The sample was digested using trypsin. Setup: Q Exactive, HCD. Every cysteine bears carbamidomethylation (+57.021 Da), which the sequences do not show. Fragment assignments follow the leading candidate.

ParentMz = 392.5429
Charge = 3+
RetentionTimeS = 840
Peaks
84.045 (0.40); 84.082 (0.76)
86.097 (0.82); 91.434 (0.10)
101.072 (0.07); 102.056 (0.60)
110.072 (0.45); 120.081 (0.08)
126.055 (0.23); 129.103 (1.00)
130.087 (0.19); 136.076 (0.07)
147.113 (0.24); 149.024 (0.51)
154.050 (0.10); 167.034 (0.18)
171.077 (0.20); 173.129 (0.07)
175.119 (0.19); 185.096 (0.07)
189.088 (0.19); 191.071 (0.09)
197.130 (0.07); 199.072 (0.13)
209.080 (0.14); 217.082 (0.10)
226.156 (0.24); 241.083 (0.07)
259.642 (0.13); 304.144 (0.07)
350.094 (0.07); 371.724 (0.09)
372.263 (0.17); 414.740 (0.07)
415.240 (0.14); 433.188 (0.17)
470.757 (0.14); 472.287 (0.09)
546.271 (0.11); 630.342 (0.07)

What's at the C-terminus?
Lysine, i.e. K.

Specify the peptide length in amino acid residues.
A total of 9 residues.

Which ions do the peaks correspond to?
147.113 = y1, 372.263 = y3, 630.342 = y5, 304.144 = b2, 433.188 = b3, 546.271 = b4, 129.103 = y1-H2O, 130.087 = y1-NH3, 84.045 = immonium E-H2O, 84.082 = immonium K-NH3, 86.097 = immonium L/I, 102.056 = immonium E

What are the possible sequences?
RM[Oxidation]EIEEPKK (confidence 95%)

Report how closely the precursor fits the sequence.
The deviation from the calculated m/z of 392.5411 is +4.5 ppm.

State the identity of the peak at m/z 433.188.
At m/z 433.188 the ion is b3, which denotes the first 3 residues (RME), charge 1+.

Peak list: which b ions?
b2, b3 and b4.

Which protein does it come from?
GTP-binding protein 4 (Gtpbp4, Q99ME9), residues 387 to 395.